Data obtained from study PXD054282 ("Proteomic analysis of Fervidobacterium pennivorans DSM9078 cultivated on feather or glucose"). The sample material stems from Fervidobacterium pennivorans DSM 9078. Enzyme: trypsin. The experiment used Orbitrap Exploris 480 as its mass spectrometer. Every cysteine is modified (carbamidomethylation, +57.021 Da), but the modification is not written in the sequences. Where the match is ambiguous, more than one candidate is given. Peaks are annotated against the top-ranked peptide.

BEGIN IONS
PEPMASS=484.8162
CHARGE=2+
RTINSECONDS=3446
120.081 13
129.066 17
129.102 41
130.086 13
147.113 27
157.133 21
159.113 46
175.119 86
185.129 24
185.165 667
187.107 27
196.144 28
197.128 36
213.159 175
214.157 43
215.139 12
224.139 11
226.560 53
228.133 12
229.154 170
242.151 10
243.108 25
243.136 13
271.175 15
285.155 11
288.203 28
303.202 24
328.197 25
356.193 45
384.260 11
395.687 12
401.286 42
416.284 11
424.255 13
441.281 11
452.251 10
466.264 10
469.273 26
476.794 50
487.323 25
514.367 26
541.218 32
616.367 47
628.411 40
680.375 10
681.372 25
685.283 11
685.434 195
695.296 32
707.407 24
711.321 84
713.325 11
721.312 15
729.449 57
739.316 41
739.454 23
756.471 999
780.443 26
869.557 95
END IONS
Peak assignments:
175.119 → y1
288.203 → y2
401.286 → y3
514.367 → y4
628.411 → y5
685.434 → y6
756.471 → y7
869.557 → y8
213.159 → b2
271.175 → y2-NH3
384.260 → y3-NH3
185.165 → a2
129.066 → AG internal
157.133 → IA-CO internal
185.129 → IA internal
228.133 → NI internal
243.108 → AGN internal
285.155 → GNI internal
356.193 → IAGN internal
Putative peptide: VIAGNIILR
Assignment confidence: 99%
Modifications: none; Elemental formula: C44H81N13O11; Mass error: -0.0 ppm; Matched intensity: 68%; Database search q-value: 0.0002; Protein: Large ribosomal subunit protein bL27 (Ferpe_0093, H9U9R2); Residues: 37-45
Probable co-eluting peptide: QILEAIGVK (2+, m/z 485.80): y1 147.113, b2 242.151, y3 303.202, y4 416.284, y5 487.323, y6 616.367, y7 729.449